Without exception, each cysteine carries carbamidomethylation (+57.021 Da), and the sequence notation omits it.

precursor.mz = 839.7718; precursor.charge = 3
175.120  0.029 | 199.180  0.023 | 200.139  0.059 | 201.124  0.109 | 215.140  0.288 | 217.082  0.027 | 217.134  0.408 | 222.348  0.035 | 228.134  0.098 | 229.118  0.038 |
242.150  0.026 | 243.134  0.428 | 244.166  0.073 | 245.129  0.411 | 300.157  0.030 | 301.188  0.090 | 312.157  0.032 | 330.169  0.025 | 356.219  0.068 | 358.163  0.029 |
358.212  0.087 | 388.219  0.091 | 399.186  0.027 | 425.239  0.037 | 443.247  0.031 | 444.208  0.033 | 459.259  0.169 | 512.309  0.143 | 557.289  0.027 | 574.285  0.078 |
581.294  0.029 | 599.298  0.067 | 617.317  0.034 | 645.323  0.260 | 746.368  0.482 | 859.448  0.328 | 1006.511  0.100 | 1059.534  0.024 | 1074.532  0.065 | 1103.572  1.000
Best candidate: IELSSSLQTDINLPFITADASGPK [confident, 99%]
Molecular formula: C111H181N27O39; Theoretical neutral mass: 2516.3010 Da; Precursor error: -2.9 ppm; Precursor neutral mass: 2516.294 Da
Peak identities: 200.139 [internal-IN-CO], 201.124 [internal-LS], 215.140 [a2], 217.082 [internal-TD], 217.134 [internal-PF-CO], 228.134 [internal-IN], 229.118 [internal-DI], 242.150 [internal-LQ], 243.134 [b2], 244.166 [y2], 245.129 [internal-PF], 301.188 [y3], 312.157 [internal-ELS-H2O], 330.169 [internal-ELS], 356.219 [b3], 358.212 [internal-LPF], 388.219 [y4], 425.239 [b4-H2O], 443.247 [b4], 444.208 [internal-TDIN], 459.259 [y5], 574.285 [y6], 599.298 [b6-H2O], 617.317 [b6], 645.323 [y7], 746.368 [y8], 859.448 [y9], 1006.511 [y10], 1074.532 [b10], 1103.572 [y11]

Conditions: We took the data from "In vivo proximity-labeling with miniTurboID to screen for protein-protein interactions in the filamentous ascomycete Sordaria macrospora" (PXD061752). Species: Sordaria macrospora. Sample conditions: material: mycelium, biotin affinity-enriched proteins; medium: Biomalt maize medium. Proteolytic enzyme: trypsin. Instrument = Q Exactive HF. Note that fragments of known charge are reported as if singly charged.